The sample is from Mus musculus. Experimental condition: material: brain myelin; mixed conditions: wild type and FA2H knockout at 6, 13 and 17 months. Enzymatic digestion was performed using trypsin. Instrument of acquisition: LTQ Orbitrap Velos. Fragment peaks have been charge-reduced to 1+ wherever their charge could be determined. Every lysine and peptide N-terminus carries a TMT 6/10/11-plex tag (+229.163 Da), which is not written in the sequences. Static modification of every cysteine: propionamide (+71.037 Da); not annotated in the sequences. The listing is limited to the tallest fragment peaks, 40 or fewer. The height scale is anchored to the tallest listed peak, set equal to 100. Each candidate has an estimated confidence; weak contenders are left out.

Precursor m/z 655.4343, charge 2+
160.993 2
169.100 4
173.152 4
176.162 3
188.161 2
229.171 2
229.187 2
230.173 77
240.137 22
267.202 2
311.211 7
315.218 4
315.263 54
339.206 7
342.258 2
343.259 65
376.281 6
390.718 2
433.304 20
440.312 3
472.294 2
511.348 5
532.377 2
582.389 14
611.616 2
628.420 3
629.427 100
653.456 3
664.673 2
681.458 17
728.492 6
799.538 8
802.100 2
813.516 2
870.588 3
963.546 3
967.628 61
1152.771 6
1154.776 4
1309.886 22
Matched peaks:
629.427 y4+
230.173 whole tag
343.259 b1+
967.628 y8+
315.263 a1+
1309.886 parent+
240.137 PAA internal
433.304 y2+
681.458 b5+
582.389 b4+
799.538 y6+
339.206 PAAV internal
728.492 y5+
376.281 y1+
511.348 b3+
169.100 PA internal
315.218 y4++
440.312 b2+
532.377 y3+
Best candidate: IPAAVPVGK
Estimated probability: 0.99
PTMs: only the fixed ones
Cleavages seen: 8 of 8
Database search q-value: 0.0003
From protein: Junctional adhesion molecule C (Jam3, Q9D8B7)
Taxon: Mus musculus
Neutral mass: 1308.854 Da
Stretches of unproven order: none